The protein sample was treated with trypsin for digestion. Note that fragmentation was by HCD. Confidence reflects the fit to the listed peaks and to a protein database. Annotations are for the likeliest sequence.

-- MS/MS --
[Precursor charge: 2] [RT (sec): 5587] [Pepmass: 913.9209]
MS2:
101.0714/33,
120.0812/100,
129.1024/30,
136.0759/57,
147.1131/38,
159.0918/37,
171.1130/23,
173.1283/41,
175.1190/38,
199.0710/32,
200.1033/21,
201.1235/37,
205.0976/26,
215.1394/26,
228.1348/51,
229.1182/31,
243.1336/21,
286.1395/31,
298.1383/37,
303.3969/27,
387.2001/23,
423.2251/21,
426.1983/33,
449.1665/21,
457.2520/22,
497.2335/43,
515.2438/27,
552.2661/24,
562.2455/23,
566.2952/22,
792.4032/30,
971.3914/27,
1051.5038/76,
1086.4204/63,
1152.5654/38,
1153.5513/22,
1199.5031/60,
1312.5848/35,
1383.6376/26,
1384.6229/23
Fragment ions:
- immonium Q, 101.0714
- immonium F, 120.0812
- y1-18, 129.1024
- y1, 147.1131
- b2-18, 199.0710
- internal QA, 200.1033
- internal ID-28, 201.1235
- internal VQ, 228.1348
- internal ID, 229.1182
- b3-18, 298.1383
- y3, 423.2251
- b4-18, 426.1983
- b5-18, 497.2335
- b5, 515.2438
- y4, 552.2661
- y7, 971.3914
- y8, 1086.4204
- y9, 1199.5031
- y10, 1312.5848
- y11, 1383.6376
What it could be: {"ESVQALIDC(cam)MQEFEK": "very high, 99%"}
Monoisotopic mass: 1825.8226 Da